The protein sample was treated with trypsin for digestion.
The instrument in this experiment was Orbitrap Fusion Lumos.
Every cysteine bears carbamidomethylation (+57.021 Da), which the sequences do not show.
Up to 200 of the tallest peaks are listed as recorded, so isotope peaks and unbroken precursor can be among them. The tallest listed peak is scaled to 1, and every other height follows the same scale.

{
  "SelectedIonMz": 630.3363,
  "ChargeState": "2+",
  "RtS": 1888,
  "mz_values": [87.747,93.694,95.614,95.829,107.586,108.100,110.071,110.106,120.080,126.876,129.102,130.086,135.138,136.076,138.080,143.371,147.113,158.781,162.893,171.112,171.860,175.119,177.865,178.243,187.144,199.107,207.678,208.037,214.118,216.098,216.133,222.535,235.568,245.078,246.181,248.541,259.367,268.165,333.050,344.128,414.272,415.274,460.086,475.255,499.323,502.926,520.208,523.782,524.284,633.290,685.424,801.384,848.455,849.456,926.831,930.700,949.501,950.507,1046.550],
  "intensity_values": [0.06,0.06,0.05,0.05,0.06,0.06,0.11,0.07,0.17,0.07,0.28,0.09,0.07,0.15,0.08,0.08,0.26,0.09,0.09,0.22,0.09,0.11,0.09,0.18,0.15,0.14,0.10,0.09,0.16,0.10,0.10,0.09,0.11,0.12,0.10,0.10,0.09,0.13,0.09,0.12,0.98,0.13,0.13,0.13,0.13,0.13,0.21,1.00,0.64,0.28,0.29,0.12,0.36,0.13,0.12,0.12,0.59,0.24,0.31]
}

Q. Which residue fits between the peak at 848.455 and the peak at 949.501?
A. The difference is 101.046, which corresponds to threonine (T), residue mass 101.048.

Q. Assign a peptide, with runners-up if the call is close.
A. {"GGVPTM(+31.99)SAIPAVK": 0.90}

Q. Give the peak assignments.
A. 523.782: y(10)++, 414.272: y(4), 524.284: y(10)++ isotope, 949.501: y(9), 848.455: y(8), 1046.550: y(10), 685.424: y(7), 129.102: y(1)-H2O, 633.290: int PTM(+31.99)SAI, 147.113: y(1), 950.507: y(9) isotope, 171.112: int AV, 520.208: int PTM(+31.99)SA, 214.118: b(3), 199.107: int PT, 268.165: int PAV, 849.456: y(8) isotope, 415.274: y(4) isotope, 475.255: y(9)++, 246.181: y(2), 130.086: y(1)-NH3